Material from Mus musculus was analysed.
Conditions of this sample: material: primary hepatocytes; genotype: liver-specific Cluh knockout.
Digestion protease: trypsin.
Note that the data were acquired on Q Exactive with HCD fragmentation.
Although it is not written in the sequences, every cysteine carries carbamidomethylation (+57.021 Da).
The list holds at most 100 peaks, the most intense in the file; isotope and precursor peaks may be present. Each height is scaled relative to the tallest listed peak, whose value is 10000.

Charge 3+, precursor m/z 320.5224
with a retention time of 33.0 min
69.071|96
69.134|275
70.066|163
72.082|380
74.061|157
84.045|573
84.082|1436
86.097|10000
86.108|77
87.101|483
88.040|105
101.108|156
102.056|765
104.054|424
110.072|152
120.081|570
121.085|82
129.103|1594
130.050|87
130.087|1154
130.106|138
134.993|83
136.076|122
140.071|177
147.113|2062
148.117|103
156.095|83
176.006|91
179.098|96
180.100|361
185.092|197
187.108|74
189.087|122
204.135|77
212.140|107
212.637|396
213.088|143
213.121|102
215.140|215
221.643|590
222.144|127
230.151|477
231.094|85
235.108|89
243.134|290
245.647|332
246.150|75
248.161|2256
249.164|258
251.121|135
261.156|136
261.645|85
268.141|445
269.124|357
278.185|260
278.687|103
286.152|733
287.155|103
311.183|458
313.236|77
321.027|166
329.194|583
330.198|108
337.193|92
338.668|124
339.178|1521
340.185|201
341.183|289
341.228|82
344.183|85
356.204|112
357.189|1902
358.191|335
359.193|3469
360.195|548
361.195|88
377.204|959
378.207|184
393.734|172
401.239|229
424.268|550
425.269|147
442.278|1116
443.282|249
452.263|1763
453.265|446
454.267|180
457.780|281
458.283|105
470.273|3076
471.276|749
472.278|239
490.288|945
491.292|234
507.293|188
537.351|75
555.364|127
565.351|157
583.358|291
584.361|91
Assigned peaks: 147.113 y(1), 74.061 y(1)++, 248.161 y(2), 377.204 y(3), 490.288 y(4), 245.647 y(4)++, 286.152 b(2), 357.189 b(3), 179.098 b(3)++, 470.273 b(4), 583.358 b(5), 129.103 y(1)-H2O, 130.087 y(1)-NH3, 230.151 y(2)-H2O, 359.193 y(3)-H2O, 180.100 y(3)-H2O++, 472.278 y(4)-H2O, 268.141 b(2)-H2O, 269.124 b(2)-NH3, 339.178 b(3)-H2O, 452.263 b(4)-H2O, 565.351 b(5)-H2O, 102.056 a(1), 329.194 a(3), 442.278 a(4), 555.364 a(5), 215.140 int. LE-CO, 243.134 int. LE, 341.228 int. RAL, 344.183 int. LET, 84.045 immonium E-H2O, 84.082 immonium K-NH3, 86.097 immonium L/I, 101.108 immonium K, 87.101 immonium L/I 13C, 130.106 y(1)-H2O 13C, 148.117 y(1) 13C, 246.150 y(4)++ 13C, 249.164 y(2) 13C, 287.155 b(2) 13C, 330.198 a(3) 13C, 340.185 b(3)-H2O 13C, 358.191 b(3) 13C, 360.195 y(3)-H2O 13C, 361.195 y(3)-H2O 13C2, 378.207 y(3) 13C, 443.282 a(4) 13C, 453.265 b(4)-H2O 13C, 454.267 b(4)-H2O 13C2, 471.276 b(4) 13C, 491.292 y(4) 13C, 584.361 b(5) 13C
Shortlist: {"ERALLETK": "99%"}
Chemical formula: C41H74N12O14; Precursor error: +0.7 ppm; Backbone bonds with an ion: 6 of 7; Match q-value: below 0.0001; Protein: Translocation protein SEC63 homolog (Sec63, Q8VHE0); Protein positions: 624-631; Species: Mus musculus; Observed mass: 958.545 Da; Order not shown by the fragments: E1-R2